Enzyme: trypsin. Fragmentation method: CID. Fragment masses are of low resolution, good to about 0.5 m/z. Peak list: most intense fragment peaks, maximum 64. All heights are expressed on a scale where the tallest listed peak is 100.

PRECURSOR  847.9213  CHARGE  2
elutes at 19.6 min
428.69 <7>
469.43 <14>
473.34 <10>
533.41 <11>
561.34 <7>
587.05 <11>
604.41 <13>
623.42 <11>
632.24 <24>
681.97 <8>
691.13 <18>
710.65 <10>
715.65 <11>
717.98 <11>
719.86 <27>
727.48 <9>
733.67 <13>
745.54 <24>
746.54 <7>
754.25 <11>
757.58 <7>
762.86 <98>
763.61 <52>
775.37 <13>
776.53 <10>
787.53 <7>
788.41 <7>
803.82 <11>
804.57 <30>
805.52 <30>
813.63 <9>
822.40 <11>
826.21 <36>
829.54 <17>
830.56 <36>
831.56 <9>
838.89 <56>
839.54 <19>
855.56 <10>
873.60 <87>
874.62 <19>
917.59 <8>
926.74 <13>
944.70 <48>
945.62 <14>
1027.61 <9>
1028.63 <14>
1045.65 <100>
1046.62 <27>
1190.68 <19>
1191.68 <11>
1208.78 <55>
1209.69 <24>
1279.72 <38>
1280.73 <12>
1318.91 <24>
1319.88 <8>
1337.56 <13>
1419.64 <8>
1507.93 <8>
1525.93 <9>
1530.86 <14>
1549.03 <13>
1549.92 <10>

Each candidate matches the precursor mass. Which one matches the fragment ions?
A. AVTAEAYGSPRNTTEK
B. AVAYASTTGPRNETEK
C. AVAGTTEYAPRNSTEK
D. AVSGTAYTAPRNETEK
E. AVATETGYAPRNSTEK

D
Matched b and y ions by option: 6 for A, 9 for B, 8 for C, 14 for D and 9 for E.

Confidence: 0.99
Peak labels: 469.43 (b6-H2O), 691.13 (y12^2+), 710.65 (b14^2+ or y13-H2O^2+), 762.86 (y14^2+), 776.53 (y6), 804.57 (b9-H2O), 822.40 (b9), 838.89 (precursor-H2O^2+), 855.56 (y7-H2O), 873.60 (y7), 874.62 (y7 M+1), 944.70 (y8), 945.62 (y8 M+1), 1028.63 (y9-NH3), 1045.65 (y9), 1046.62 (y9 M+1), 1190.68 (y10-H2O), 1208.78 (y10), 1209.69 (y10 M+1), 1279.72 (y11), 1280.73 (y11 M+1), 1318.91 (b13), 1319.88 (b13 M+1), 1507.93 (y14-NH3), 1530.86 (b15-H2O), 1549.03 (b15), 1549.92 (b15 M+1)